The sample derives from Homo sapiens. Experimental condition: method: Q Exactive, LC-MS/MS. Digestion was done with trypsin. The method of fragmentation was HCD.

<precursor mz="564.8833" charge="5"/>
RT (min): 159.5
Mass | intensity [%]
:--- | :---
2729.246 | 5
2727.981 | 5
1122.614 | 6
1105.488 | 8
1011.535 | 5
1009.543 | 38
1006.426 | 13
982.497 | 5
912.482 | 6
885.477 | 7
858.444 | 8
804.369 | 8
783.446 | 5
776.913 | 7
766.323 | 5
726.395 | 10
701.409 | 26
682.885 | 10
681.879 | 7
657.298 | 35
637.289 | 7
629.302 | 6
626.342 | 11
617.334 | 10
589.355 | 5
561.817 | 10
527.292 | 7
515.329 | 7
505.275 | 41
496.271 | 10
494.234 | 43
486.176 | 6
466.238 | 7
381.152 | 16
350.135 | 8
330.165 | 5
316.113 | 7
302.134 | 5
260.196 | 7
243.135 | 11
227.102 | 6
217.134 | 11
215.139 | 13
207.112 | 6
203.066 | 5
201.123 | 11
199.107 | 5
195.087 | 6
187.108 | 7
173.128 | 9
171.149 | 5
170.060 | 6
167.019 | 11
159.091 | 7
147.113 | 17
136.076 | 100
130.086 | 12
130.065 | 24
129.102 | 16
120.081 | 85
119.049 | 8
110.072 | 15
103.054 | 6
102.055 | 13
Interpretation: HGGELYFSDVYTSLELPEEIRTHK
Conf.: 99%
Molecular formula: C127H190N32O41; Residues the ladder does not order: H1-G2, G3-E4, S8-D9, E19-H23
Annotated peaks:
  147.113 y_1
  783.446 y_6
  912.482 y_7
  1009.543 y_8
  505.275 y_8++
  1122.614 y_9
  561.817 y_9++
  626.342 y_10++
  682.885 y_11++
  726.395 y_12++
  776.913 y_13++
  858.444 y_14++
  195.087 b_2
  381.152 b_4
  494.234 b_5
  657.298 b_6
  804.369 b_7
  1006.426 b_9
  1105.488 b_10
  129.102 y_1-H2O
  130.086 y_1-NH3
  496.271 y_8-H2O++
  617.334 y_10-H2O++
  466.238 a_5
  629.302 a_6
  173.128 int(SL-CO)
  199.107 int(PE-CO)
  201.123 int(SL)
  203.066 int(SD)
  215.139 int(EL-CO)
  227.102 int(PE)
  243.135 int(EL)
  302.134 int(SDV)
  330.165 int(SLE)
  350.135 int(FSD)
  102.055 Imm-E
  110.072 Imm-H
  120.081 Imm-F
  136.076 Imm-Y